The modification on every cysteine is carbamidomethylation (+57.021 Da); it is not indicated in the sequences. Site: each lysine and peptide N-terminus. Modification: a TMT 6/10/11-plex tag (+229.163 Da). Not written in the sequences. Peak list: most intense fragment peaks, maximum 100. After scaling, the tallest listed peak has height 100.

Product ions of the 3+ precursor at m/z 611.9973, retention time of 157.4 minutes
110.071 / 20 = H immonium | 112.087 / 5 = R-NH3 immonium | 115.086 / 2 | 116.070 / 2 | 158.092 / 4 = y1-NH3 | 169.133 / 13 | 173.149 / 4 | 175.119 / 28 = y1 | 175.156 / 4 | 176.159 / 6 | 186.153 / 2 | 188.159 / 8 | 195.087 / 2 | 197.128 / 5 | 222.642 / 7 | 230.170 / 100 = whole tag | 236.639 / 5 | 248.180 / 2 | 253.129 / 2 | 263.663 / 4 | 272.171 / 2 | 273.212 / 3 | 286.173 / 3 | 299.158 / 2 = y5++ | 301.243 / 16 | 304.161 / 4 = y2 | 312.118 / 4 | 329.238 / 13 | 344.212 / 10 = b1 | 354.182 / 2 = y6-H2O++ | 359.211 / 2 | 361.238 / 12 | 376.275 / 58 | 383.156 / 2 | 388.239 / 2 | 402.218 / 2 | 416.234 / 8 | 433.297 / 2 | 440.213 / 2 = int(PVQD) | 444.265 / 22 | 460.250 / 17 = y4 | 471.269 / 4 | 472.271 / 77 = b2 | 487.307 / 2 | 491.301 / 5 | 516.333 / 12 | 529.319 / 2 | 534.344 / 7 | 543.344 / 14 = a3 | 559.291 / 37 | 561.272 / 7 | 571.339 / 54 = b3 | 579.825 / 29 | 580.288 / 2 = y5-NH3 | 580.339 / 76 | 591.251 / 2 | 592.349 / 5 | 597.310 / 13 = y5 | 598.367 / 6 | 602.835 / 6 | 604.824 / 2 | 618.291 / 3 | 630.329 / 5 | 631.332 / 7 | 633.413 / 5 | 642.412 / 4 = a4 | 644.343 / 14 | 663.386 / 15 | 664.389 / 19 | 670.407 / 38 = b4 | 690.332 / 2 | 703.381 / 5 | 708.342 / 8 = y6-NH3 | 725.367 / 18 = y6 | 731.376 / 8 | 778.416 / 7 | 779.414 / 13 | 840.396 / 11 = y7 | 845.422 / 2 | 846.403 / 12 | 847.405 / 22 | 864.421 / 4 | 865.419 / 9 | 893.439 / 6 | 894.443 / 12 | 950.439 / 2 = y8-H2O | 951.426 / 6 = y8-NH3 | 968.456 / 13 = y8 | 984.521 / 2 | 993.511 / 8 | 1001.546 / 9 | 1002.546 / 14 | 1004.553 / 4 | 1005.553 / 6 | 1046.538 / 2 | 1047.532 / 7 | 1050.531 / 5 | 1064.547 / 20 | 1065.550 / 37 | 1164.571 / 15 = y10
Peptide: NQVVPVQDQHGVER
Estimated confidence: 99%
PTMs: only the fixed ones
Monoisotopic mass: 1832.9696 Da
Precursor mass error: +0.3 ppm
Protein's organism: Chlamydomonas reinhardtii
Neutral mass: 1832.970 Da
Order taken from the database: P5-V6, G11-V12
Another precursor seems to contribute: VDDATDK (2+, m/z 611.34): 376.275 = y1 | 444.265 = b2 | 491.301 = y2 | 559.291 = b3 | 592.349 = y3 | 630.329 = b4 | 663.386 = y4 | 731.376 = b5 | 778.416 = y5 | 846.403 = b6 | 893.439 = y6

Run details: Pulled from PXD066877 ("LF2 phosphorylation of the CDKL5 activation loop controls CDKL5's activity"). The sample was sourced from Chlamydomonas reinhardtii. Recorded for this sample: method: TMT 6-plex, Q Exactive Plus. Cleaved with trypsin. Spectra were acquired by HCD fragmentation.